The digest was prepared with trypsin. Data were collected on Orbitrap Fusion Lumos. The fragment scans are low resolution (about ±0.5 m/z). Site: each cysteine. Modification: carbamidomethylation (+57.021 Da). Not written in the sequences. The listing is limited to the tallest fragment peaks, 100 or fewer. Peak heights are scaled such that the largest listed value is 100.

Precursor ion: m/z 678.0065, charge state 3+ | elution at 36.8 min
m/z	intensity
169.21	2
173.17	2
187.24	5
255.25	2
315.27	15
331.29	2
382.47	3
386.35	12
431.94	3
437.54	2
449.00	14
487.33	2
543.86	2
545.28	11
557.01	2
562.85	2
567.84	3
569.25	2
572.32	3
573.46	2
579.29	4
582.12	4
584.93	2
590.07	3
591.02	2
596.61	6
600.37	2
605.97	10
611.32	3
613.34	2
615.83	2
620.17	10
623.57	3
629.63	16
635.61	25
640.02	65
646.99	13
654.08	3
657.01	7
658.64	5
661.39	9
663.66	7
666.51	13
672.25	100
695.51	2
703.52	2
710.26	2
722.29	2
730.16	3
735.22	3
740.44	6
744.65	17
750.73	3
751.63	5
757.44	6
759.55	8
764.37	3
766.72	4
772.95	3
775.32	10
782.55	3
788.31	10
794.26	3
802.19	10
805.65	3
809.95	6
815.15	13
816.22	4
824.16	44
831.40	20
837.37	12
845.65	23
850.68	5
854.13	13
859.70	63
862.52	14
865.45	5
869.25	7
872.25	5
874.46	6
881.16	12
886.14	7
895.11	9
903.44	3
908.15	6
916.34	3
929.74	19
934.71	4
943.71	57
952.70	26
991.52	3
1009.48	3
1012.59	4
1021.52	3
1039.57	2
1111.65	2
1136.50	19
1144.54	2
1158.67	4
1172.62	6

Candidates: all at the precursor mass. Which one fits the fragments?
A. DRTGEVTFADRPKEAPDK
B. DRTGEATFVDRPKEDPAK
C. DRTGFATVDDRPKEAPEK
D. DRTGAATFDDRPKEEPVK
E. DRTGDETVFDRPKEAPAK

E. Count the b and y ions that match: 8 for A, 7 for B, 7 for C, 7 for D and 23 for E.

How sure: very strong, 99%
Peak assignments: 315.27 y3 | 386.35 y4 | 740.44 y7 | 449.00 y8^2 | 1158.67 y10 | 744.65 y13^2 | 802.19 y14^2 | 881.16 y16^2 | 640.02 y17^3 | 545.28 b5 | 775.32 b7 | 874.46 b8 | 1021.52 b9 | 1136.50 b10 | 646.99 b11^2 | 695.51 b12^2 | 759.55 b13^2 | 824.16 b14^2 | 859.70 b15^2 | 908.15 b16^2 | 605.97 b16^3 | 943.71 b17^2 | 815.15 b14-H2O^2 | 629.63 y11^2 or b17^3 | 672.25 p-H2O^3